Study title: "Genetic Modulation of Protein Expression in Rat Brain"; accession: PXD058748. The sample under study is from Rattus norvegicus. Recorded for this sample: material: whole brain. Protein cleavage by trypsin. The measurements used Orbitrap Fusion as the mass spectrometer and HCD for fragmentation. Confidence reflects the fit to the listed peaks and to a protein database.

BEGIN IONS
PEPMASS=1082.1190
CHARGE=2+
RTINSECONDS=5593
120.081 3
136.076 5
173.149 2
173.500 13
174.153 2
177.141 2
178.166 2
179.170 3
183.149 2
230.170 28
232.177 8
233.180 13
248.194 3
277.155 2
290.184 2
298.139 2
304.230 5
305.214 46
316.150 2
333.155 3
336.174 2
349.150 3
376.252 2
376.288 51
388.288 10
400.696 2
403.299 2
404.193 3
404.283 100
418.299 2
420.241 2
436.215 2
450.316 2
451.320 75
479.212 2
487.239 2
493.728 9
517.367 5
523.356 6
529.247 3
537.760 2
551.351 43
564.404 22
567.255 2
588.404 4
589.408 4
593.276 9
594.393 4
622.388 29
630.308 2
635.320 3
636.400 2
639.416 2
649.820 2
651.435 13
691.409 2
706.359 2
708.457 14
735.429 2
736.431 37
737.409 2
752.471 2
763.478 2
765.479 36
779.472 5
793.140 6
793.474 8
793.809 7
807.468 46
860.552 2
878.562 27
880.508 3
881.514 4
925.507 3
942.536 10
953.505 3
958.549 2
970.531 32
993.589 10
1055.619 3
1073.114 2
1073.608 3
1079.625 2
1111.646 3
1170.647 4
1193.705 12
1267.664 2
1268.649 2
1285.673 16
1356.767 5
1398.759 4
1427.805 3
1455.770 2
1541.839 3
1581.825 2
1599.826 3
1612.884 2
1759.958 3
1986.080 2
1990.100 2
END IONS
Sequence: [TMTpro]-VFANAYLSDLGGSIK[TMTpro] (confident, 99%)
Molecular formula: C87[13C]14H161N19[15N]4O28; Calculated mass: 2162.2233 Da; Matched intensity: 76%; Backbone bonds with an ion: 13 of 14; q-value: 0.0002; Protein match: Aldehyde dehydrogenase 1A1 (Aldh1a1, P51647); Protein positions: 114-128; Taxon: Rattus norvegicus; Precursor neutral mass: 2162.223 Da; Order not fixed by the main ion series: L7-S8
Peak assignments:
451.32 → y1
564.40 → y2
651.44 → y3
708.46 → y4
765.48 → y5
878.56 → y6
993.59 → y7
1193.71 → y9
1356.77 → y10
1427.81 → y11
1541.84 → y12
1612.88 → y13
1759.96 → y14
404.28 → b1
551.35 → b2
622.39 → b3
736.43 → b4
807.47 → b5
970.53 → b6
1170.65 → b8
1285.67 → b9
1398.76 → b10
1455.77 → b11
1599.83 → b13
860.55 → y6-H2O
953.51 → b6-NH3
1267.66 → b9-H2O
1268.65 → b9-NH3
1581.83 → b13-H2O
376.29 → a1
523.36 → a2
594.39 → a3
779.47 → a5
942.54 → a6
1073.11 → prec-H2O 2+
1073.61 → prec-NH3 2+
277.16 → internal YL
298.14 → internal LSD-H2O
316.15 → internal LSD
333.16 → internal FAN
349.15 → internal NAY
404.19 → internal FANA
479.21 → internal YLSD
120.08 → imm F
136.08 → imm Y
305.21 → intact tag